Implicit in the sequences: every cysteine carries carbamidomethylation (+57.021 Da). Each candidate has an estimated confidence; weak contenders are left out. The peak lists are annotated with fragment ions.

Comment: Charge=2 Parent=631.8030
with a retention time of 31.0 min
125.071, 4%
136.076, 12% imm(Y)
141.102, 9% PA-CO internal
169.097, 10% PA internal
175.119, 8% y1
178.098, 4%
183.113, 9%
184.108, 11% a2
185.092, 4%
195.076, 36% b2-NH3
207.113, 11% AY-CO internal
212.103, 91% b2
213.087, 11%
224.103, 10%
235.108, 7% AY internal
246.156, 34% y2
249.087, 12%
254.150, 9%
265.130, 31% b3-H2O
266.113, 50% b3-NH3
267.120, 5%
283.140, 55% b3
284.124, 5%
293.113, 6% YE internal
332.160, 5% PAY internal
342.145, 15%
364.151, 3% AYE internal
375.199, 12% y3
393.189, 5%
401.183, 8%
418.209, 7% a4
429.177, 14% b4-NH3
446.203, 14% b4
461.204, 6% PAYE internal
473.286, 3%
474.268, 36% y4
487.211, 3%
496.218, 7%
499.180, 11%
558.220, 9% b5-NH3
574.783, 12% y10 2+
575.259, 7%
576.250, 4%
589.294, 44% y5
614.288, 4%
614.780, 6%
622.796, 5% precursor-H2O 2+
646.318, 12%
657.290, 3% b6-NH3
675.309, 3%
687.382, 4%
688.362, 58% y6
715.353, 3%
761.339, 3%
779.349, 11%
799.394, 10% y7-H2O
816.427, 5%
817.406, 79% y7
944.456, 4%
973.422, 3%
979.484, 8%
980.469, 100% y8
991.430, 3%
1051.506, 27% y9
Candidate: NPAYEVDVQ(deam)AR - 0.99
Modifications: deamidation on Q9
Elemental formula: C54H83N15O20
Intensity explained: 80%
Backbone bonds with an ion: 10 of 10
Protein: Protocadherin-12 (PCDH12, Q9NPG4)
Location: 315-325

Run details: The sample was sourced from Homo sapiens. Digestion: trypsin. Fragmentation was carried out by HCD.